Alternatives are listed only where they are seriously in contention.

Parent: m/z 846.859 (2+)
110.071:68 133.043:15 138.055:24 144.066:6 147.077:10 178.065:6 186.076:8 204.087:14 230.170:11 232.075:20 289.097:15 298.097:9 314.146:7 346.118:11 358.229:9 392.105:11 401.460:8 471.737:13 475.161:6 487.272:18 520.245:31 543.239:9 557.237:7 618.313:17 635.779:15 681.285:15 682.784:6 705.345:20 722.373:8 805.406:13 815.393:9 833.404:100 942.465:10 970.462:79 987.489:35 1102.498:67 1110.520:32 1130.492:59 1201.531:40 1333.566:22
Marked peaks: 147.077 y1 +Q, 358.229 b1 +(tmt)-Q, 487.272 b2 +E, 618.313 b3 +M, 705.345 b4 +S, 833.404 b5 +Q, 970.462 b6 +H, 1130.492 b7 +C(cam), 1201.531 b8 +A, 681.285 b9 2+ +C(cam), 314.146 y3-H2O, 475.161 y4-NH3, 815.393 b5-H2O, 557.237 b7-NH3 2+, 805.406 a5, 942.465 a6, 1102.498 a7, 232.075 C(cam)A internal, 289.097 C(cam)Q internal, 298.097 HC(cam) internal, 346.118 C(cam)QG internal, 392.105 C(cam)AC(cam) internal, 110.071 imm(H), 133.043 imm(C(cam)), 230.170 tag ion
Best match: (tmt)-QEMSQHC(cam)AC(cam)QGQ
How sure: 99%
Modifications: a TMT 6/10/11-plex tag on the N-terminus, carbamidomethylation on C7 and carbamidomethylation on C9
Elemental formula: C62[13C]4H106N21[15N]O24S3
Calculated mass: 1691.7017 Da
Intensity explained: 73%
Protein: Collagen alpha-1(VII) chain (COL7A1, Q02388)
Position in protein: 2796-2807

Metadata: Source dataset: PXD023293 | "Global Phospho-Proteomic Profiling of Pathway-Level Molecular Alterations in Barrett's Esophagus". This sample is of Homo sapiens origin. Recorded for this sample: material: esophageal biopsy; multiplexed: Barrett's esophagus, paired adjacent normal and non-Barrett's control biopsies. Digestion was done with trypsin. Measured on Q Exactive HF-X. Where isotope peaks gave a fragment's charge, it was converted to its singly charged m/z.